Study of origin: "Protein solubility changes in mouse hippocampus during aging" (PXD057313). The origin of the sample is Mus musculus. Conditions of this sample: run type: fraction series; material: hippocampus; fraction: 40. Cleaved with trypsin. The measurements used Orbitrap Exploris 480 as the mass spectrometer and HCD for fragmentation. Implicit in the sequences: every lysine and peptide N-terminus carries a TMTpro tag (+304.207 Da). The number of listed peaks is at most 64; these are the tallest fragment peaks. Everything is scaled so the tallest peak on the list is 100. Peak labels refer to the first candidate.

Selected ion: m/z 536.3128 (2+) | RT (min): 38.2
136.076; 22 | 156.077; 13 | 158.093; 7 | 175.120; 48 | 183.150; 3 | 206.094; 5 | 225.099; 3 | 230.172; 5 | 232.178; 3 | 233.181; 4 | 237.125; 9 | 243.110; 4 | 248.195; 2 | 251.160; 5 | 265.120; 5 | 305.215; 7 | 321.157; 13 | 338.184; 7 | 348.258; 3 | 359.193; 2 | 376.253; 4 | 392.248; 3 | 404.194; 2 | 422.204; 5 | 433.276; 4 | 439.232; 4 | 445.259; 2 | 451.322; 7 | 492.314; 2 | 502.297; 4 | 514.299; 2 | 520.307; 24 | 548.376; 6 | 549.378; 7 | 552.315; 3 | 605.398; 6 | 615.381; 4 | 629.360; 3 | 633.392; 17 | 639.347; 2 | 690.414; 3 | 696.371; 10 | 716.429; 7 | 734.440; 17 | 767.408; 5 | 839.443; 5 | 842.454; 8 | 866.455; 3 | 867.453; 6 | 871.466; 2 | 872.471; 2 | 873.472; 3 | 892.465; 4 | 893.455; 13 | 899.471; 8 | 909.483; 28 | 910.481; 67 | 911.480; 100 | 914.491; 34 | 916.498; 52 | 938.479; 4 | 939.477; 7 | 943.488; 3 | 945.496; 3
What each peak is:
mz,ion
175.120,y(1) +R
338.184,y(2) +Y
439.232,y(3) +T
552.315,y(4) +I
639.347,y(5) +S
696.371,y(6) +G
376.253,b(1) +A
433.276,b(2) +G
520.307,b(3) +S
633.392,b(4) +I
734.440,b(5) +T
158.093,y(1)-NH3
321.157,y(2)-NH3
422.204,y(3)-NH3
502.297,b(3)-H2O
615.381,b(4)-H2O
716.429,b(5)-H2O
348.258,a(1)
492.314,a(3)
605.398,a(4)
359.193,int GSIT
136.076,imm(Y)
305.215,cleaved tag
Potential peptides:
1) AGSITYR (confidence 99%)
Calculated monoisotopic mass: 1070.6045 Da | Matched intensity: 33% | Cleavages seen: 6 of 6 | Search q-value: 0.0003 | Species: Mus musculus | Precursor neutral mass: 1070.611 Da